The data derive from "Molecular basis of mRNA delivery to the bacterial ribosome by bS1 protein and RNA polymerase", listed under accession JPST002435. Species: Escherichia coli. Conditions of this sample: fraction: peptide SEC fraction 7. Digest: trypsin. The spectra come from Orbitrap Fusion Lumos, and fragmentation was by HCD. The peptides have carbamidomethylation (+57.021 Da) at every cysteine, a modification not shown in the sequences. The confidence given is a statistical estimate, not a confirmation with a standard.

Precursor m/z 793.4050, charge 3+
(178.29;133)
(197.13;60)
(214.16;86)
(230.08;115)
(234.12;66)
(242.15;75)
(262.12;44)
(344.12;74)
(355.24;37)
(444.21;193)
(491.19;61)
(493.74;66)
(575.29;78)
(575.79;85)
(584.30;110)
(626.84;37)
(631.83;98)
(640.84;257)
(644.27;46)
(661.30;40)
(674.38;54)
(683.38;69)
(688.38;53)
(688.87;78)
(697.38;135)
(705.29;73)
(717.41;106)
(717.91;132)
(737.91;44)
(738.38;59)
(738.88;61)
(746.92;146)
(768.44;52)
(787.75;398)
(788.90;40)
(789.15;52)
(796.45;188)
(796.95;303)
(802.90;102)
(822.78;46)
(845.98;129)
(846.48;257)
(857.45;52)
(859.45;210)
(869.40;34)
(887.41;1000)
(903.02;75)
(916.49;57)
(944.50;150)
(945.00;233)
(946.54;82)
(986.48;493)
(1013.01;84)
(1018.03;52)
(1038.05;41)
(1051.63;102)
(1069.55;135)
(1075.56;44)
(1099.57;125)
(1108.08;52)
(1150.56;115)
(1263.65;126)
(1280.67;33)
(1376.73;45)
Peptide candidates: {"NDNFGIIEGLM[Oxidation]TTVHATTATQK": "high"}
Modified residues: oxidation on M11; Elemental formula: C101H164N28O36S; Explained intensity: 16%; Cleavages seen: 7 of 21; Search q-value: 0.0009; Taxon: Escherichia coli; Neutral mass: 2377.193 Da; Residues the ladder does not order: N1-D2, G5-I6, G9-V14, H15-K22
Peak labels:
ion	m/z
y8	857.45
y14^2	738.38
y15^2	802.90
y16^2	859.45
y18^2	944.50
y19^2	1018.03
b2	230.08
b3	344.12
b4	491.19
b6	661.30
b6-17	644.27
y14^2 iso1	738.88
y18^2 iso1	945.00